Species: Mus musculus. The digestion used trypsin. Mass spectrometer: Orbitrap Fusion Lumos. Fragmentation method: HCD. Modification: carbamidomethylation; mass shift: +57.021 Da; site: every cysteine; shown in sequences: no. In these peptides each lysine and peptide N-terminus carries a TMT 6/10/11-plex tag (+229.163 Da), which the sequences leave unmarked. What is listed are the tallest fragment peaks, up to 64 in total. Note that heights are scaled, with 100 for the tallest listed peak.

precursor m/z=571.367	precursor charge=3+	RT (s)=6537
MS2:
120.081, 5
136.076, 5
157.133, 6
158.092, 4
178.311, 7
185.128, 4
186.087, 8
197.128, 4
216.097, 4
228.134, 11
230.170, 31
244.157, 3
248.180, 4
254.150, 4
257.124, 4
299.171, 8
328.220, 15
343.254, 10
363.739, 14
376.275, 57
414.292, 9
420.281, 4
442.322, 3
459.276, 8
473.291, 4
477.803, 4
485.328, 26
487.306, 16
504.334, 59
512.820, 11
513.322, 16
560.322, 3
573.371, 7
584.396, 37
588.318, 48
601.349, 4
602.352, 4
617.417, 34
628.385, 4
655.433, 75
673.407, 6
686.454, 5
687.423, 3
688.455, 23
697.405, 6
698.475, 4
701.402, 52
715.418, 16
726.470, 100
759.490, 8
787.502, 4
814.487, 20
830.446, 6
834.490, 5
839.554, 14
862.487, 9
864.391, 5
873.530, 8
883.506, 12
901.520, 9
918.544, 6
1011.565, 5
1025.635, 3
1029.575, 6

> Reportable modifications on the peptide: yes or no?
No.

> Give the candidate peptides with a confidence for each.
LAAVAAINAAIQK (0.99)

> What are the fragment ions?
157.133 internal AI-CO, 158.092 internal NA-CO, 185.128 internal AI, 186.087 internal NA, 228.134 internal IN, 230.170 cleaved tag, 244.157 y2-NH3++, 257.124 internal NAA, 299.171 internal AIN, 343.254 b1, 376.275 y1, 414.292 b2, 485.328 b3, 487.306 y2-NH3, 504.334 y2, 584.396 b4, 617.417 y3, 655.433 b5, 688.455 y4, 698.475 a6, 726.470 b6, 759.490 y5, 839.554 b7, 873.530 y6

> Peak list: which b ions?
b1, b2, b3, b4, b5, b6 and b7.